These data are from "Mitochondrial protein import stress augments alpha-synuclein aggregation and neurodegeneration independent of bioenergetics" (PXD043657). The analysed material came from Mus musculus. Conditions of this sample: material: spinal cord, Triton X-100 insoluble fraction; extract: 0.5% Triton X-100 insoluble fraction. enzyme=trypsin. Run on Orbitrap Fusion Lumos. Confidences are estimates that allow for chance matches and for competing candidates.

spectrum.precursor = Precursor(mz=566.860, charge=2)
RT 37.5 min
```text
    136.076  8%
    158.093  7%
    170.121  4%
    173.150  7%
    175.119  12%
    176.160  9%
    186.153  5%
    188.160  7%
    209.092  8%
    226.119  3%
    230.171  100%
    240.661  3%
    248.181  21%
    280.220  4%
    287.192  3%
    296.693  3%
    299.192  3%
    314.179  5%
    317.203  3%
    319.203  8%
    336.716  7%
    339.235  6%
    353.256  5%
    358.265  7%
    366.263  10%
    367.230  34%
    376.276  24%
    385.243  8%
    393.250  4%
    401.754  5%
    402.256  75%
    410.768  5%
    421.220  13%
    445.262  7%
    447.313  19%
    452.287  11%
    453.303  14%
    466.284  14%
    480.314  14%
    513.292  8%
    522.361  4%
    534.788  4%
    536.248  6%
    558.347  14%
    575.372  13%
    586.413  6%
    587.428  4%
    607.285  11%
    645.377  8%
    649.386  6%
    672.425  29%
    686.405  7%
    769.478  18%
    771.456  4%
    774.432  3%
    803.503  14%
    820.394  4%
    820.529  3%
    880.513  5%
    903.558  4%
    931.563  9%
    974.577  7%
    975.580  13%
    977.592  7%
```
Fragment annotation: {"376.276": "y1", "447.313": "y2", "575.372": "y3", "287.192": "b1", "445.262": "b3", "558.347": "b4", "686.405": "b5", "358.265": "y1-H2O", "230.171": "intact tag"}
ID: (+229.16)-GSAIQAK(+229.16)
Estimated probability: 90%
Calculated mass: 1131.7018 Da; Bonds covered: 5 of 6; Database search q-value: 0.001; Source protein: Frmpd3 (Frmpd3, A0A3G0YW97); Residues: 346-352; Organism: Mus musculus; Precursor neutral mass: 1131.705 Da; Residues the ladder does not order: S2-A3
Apparently also in the isolation window: (+229.16)-K(+229.16)TDQPPQAK(+229.16) (3+), giving y4 672.425, y5 769.478, b3 803.503, b4 931.563